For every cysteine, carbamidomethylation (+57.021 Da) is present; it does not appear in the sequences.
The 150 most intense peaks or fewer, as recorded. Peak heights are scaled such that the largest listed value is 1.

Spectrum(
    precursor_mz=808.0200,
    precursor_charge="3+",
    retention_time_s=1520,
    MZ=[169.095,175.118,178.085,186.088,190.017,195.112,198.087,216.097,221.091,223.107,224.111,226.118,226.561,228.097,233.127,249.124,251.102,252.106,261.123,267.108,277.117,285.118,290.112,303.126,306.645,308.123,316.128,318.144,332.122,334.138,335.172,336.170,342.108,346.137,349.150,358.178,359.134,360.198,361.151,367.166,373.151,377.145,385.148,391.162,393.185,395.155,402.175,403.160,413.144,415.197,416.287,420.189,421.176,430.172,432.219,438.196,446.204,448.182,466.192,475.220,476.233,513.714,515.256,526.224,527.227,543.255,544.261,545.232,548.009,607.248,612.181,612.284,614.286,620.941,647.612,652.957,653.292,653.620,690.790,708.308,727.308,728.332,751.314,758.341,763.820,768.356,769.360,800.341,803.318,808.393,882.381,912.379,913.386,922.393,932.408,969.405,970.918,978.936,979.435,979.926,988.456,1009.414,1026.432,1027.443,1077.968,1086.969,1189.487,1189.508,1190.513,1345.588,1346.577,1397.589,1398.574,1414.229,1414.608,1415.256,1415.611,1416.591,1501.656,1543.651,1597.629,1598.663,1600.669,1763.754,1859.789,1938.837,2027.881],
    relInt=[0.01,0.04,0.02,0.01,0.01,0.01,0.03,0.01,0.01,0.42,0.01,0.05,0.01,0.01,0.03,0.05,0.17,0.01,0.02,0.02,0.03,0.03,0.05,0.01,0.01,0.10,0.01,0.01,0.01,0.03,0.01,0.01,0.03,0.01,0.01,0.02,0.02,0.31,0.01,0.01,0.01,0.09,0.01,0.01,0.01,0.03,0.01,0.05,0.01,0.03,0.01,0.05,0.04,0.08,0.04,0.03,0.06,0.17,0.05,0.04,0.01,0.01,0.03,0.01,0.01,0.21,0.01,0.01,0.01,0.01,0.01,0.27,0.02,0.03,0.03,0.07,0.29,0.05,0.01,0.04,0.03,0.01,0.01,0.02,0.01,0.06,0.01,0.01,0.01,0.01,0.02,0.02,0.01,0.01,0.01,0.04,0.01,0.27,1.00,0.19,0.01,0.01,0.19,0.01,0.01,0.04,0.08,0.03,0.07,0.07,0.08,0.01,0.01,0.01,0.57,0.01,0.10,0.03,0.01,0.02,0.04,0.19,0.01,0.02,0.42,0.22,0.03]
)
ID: SYGSAPPYGQPQYGGGQDHDGQR
Estimated probability: 0.99
Alternatives: none
Molecular formula: C103H144N32O37 | Monoisotopic mass: 2421.0370 Da | Mass error: +0.5 ppm | Share of listed intensity explained: 56% | Cleavages seen: 16 of 22 | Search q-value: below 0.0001
Labelled peaks: 1414.608 y13, 1859.789 y17, 223.107 a2, 360.198 y3, 978.936 y18^2, 612.284 y5, 1938.837 y18-H2O, 543.255 internal PPYGQ, 1026.432 y10, 448.182 b5-H2O, 251.102 b2, 308.123 b3, 1415.611 y13 iso1, 377.145 b4-H2O, 446.204 internal PYGQ, 290.112 b3-H2O, 226.118 internal QP, 466.192 b5, 969.405 y9, 175.118 y1, 475.220 y4, 395.155 b4, 415.197 internal PPYG, 1189.508 y11, 198.087 internal GSA-H2O, 727.308 y6, 2027.881 y19, 233.127 internal PY-CO, 438.196 a5, 912.379 y8, 261.123 internal PY, 318.144 internal PYG, 1009.414 y10-NH3, 349.150 internal YGQ, 306.645 y5^2, 1397.589 y13-NH3, 221.091 internal YG, 169.095 internal AP, 1077.968 y21-NH3^2, 216.097 internal GSA, 545.232 b6-H2O, 513.714 y10^2, 186.088 internal GQ, 800.341 y15^2, 195.112 internal PP, 1027.443 y10 iso1, 913.386 y8 iso1, 252.106 b2 iso1, 224.111 a2 iso1, 544.261 internal PPYGQ iso1

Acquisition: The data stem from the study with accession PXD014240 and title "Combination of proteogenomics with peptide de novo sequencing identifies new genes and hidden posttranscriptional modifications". The biological material was derived from Sordaria macrospora. Conditions of this sample: strain: R19027 (wild type); genotype: wild type; genome: PRJNA391581; material: mycelium; time: 7 days; medium: BMM liquid medium; method: trypsin digestion, pH 8. Proteolytic enzyme: trypsin.